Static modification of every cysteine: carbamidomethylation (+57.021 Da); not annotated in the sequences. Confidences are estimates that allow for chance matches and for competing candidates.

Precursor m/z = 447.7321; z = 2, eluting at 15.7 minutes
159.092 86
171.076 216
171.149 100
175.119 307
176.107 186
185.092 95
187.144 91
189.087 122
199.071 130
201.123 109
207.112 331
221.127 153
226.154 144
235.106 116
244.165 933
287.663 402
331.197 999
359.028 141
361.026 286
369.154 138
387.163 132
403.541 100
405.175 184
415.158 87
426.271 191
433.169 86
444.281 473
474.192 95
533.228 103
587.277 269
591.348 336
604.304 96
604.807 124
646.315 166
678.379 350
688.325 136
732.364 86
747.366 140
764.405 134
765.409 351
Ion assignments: y2 244.17, y3 331.20, y4 444.28, y5 591.35, y6 678.38, y7 765.41, y2-H2O 226.15, y4-H2O 426.27, y5-NH3^2 287.66, b2-H2O 199.07, b4-H2O 433.17, a2 189.09, internal SP 185.09, internal LS 201.12, internal SF-CO 207.11, internal SF 235.11
Best match: ESSFLSPK (99%)
Molecular formula: C40H63N9O14
Monoisotopic mass: 893.4494 Da
Mass error: +0.2 ppm
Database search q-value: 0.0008
Observed mass: 893.450 Da

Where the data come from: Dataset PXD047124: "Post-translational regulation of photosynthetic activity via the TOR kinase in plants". The sample comes from Nicotiana benthamiana. Peptides were generated by digestion with trypsin. Setup: Q Exactive, HCD.